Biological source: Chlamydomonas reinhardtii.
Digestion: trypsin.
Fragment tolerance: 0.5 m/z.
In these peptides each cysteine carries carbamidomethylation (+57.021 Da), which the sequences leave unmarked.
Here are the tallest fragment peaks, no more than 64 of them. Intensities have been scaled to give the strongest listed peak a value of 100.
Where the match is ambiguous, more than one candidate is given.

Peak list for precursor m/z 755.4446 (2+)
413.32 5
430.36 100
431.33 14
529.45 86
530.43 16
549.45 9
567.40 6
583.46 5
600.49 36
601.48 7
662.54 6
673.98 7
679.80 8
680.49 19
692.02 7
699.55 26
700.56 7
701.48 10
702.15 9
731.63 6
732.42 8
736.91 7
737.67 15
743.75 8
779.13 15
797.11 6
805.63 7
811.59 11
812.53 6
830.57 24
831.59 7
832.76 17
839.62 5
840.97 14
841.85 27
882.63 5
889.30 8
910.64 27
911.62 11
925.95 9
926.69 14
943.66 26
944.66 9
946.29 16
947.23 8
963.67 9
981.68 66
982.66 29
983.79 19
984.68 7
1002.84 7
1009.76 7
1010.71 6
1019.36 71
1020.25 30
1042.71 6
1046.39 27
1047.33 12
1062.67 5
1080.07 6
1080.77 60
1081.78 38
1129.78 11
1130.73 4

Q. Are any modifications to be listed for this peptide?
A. The answer is no.

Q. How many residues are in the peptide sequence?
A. The peptide is 15 residues long.

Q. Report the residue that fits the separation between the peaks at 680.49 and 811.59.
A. Here the gap is 131.10, a match for methionine (M) with its residue mass of 131.04.

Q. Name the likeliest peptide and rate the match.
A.
#1 APVISVLMVAVPGTR [confident]

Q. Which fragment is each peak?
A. y_4-NH3 = 413.32; y_4 = 430.36; y_4 13C = 431.33; y_5 = 529.45; y_5 13C = 530.43; b_6-H2O = 549.45; b_6 = 567.40; y_6-NH3 = 583.46; y_6 = 600.49; y_6 13C = 601.48; b_7-H2O = 662.54; b_7 = 680.49; y_7 = 699.55; y_7 13C = 700.56; b_8 = 811.59; y_8 = 830.57; y_8 13C = 831.59; a_9 = 882.63; b_9 = 910.64; b_9 13C = 911.62; y_9 = 943.66; y_9 13C = 944.66; b_10-H2O = 963.67; b_10 = 981.68; b_10 13C = 982.66; y_10 = 1042.71; b_11-H2O = 1062.67; b_11 = 1080.77; b_11 13C = 1081.78; y_11 = 1129.78; y_11 13C = 1130.73

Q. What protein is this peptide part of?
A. FAS1 domain-containing protein (CHLRE_16g693950v5, A0A2K3CSC7), residues 374 to 388.